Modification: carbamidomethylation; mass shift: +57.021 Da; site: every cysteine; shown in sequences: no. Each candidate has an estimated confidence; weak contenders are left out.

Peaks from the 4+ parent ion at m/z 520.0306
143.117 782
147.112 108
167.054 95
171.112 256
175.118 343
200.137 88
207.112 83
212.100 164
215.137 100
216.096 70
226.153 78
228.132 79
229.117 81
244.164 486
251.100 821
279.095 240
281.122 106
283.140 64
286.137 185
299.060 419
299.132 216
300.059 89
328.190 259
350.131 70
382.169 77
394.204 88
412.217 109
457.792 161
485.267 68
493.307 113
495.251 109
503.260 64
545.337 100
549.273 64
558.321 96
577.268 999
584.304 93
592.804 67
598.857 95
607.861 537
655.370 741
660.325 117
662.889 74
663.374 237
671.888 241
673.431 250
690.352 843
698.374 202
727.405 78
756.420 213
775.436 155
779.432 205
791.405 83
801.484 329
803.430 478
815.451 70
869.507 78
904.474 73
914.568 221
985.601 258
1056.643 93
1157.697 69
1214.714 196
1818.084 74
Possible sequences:
#1 GLDYASQQGTAALQKELKR	99%
Monoisotopic mass: 2076.0964 Da; Cleavages seen: 13 of 18; Species: Homo sapiens; Neutral mass: 2076.093 Da
Marked peaks: a2 at 143.117, b2 at 171.112, y1 at 175.118, y3-NH3++ at 200.137, b3 at 286.137, internal DYA at 350.131, y7++ at 457.792, y8++ at 493.307, y4 at 545.337, y11-H2O++ at 598.857, y11++ at 607.861, y12-H2O++ at 662.889, y12-NH3++ at 663.374, y12++ at 671.888, y5 at 673.431, y13-NH3++ at 727.405, y14++ at 779.432, y6 at 801.484, y7 at 914.568, y8 at 985.601, y9 at 1056.643, y10 at 1157.697, y11 at 1214.714

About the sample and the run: The sample was obtained from Homo sapiens. Experimental condition: material: urine; method: MStern blot, Q Exactive, 75 min gradient, DDA. The digestion used trypsin. Which fragmentation method? HCD.